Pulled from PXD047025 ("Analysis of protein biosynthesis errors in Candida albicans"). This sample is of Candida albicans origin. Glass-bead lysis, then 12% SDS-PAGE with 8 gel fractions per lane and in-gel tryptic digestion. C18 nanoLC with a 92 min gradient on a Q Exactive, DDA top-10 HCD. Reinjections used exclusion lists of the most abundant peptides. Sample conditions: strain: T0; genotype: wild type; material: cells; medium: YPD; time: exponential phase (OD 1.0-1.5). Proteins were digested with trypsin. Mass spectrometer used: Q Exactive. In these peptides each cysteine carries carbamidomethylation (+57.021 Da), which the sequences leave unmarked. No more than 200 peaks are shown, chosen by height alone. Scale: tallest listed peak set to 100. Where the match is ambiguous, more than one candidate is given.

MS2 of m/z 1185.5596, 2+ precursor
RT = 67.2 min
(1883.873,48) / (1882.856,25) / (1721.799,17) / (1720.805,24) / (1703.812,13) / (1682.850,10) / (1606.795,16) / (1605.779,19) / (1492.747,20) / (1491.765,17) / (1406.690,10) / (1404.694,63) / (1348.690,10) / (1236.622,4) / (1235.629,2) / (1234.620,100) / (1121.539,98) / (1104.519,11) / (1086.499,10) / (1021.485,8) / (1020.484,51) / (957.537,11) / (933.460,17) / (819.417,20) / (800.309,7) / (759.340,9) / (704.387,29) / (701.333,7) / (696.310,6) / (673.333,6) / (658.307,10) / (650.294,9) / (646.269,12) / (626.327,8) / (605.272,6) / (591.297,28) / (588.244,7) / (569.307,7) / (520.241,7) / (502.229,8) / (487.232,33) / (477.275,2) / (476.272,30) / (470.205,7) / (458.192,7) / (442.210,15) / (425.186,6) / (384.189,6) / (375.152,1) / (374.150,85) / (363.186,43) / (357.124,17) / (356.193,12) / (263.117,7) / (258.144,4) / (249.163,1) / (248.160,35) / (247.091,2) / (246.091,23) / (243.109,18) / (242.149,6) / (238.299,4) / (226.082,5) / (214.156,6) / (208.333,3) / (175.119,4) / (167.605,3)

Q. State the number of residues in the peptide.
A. 21 residues in total.

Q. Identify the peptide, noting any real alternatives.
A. MNQLYDNSGLLTSNDLDIDTK
Match probability: 0.99

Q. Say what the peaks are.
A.
ion	m/z
y_2	248.160
y_3	363.186
y_4	476.272
y_5	591.297
y_6	704.387
y_7	819.417
y_8	933.460
y_9	1020.484
y_10	1121.539
y_11	1234.620
y_13	1404.694
y_14	1491.765
y_15	1605.779
y_16	1720.805
y_17	1883.873
b_2	246.091
b_3	374.150
b_4	487.232
b_5	650.294
y_10-NH3	1104.519
y_16-NH3	1703.812
b_3-NH3	357.124
b_4-NH3	470.205
internal-QL-CO	214.156
internal-QL	242.149
internal-NQ	243.109
internal-SGL	258.144
internal-NQL	356.193
internal-NDLD	458.192
internal-QLYD	520.241
b_2+i	247.091
y_2+i	249.163
b_3+i	375.152
y_4+i	477.275
y_9+i	1021.485
y_11+i	1235.629
y_15+i	1606.795
y_16+i	1721.799

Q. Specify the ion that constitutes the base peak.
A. m/z 1234.620 is y_11: the last 11 residues (LTSNDLDIDTK), charge 1+.

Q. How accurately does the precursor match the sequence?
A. From the calculated m/z, 1185.5601, an error of -0.4 ppm follows.

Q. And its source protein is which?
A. U3 small nucleolar RNA-associated protein 11 (CAALFM_CR03360WA, Q59UH8), residues 164 to 184.

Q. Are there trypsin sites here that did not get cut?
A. No missed sites.